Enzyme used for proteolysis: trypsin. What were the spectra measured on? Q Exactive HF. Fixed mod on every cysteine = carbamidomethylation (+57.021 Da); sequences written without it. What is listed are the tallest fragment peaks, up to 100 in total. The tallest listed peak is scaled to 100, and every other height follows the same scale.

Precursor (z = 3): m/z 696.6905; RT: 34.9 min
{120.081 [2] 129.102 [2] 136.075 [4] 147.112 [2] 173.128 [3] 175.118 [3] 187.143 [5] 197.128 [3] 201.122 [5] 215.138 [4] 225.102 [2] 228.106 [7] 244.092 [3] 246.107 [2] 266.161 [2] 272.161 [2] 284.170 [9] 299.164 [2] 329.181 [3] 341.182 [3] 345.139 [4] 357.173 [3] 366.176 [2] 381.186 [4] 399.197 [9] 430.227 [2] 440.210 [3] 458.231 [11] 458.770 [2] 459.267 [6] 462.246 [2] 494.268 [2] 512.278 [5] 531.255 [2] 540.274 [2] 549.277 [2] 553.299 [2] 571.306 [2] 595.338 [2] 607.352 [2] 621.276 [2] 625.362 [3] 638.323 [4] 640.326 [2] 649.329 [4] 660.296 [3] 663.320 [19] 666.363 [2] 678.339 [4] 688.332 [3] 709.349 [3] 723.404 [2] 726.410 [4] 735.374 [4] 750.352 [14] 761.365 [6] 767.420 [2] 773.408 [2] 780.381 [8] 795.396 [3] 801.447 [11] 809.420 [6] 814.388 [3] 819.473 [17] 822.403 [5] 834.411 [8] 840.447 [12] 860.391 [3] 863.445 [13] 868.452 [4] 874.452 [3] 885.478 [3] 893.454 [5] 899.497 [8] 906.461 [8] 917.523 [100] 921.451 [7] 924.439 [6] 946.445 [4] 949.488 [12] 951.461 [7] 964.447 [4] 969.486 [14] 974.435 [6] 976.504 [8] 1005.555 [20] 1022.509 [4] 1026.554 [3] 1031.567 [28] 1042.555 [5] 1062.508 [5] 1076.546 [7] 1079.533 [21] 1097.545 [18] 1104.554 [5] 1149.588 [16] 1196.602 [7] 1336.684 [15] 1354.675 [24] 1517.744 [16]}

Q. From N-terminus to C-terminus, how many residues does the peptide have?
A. 19 residues long.

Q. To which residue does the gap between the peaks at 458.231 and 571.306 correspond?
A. The interval measures 113.075 and matches leucine or isoleucine (L/I), residue mass 113.084.

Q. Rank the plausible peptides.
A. ITAGDIYGTVQENTLIN(+0.98)HK
Confidence: very high, 99%
Alternative assignments: none

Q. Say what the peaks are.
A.
129.10: y1-H2O
136.08: Y immonium
147.11: y1
187.14: a2
197.13: b2-H2O
215.14: b2
244.09: internal-AGD
266.16: y2-H2O
284.17: y2
329.18: internal-TVQ
345.14: internal-ENT
357.17: internal-VQE
366.18: internal-IN(+0.98)H
381.19: y3-H2O
399.20: y3
430.23: a5
440.21: b5-H2O
458.23: b5
494.27: y4-H2O
512.28: y4
540.27: y9-H2O++
549.28: y9++
553.30: b6-H2O
571.31: b6
625.36: y5
640.33: y11-H2O++
649.33: y11++
726.41: y6
840.45: y7
969.49: y8
1079.53: y9-H2O
1097.55: y9
1196.60: y10
1336.68: y12-H2O
1354.68: y12
1517.74: y13

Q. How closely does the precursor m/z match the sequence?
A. Theoretical m/z = 696.6918, thus error = -1.8 ppm.

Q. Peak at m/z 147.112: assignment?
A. m/z 147.112 is y1: the last residue (K), charge 1+.

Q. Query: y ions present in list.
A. y1, y2, y3, y4, y5, y6, y7, y8, y9, y10, y11, y12 and y13.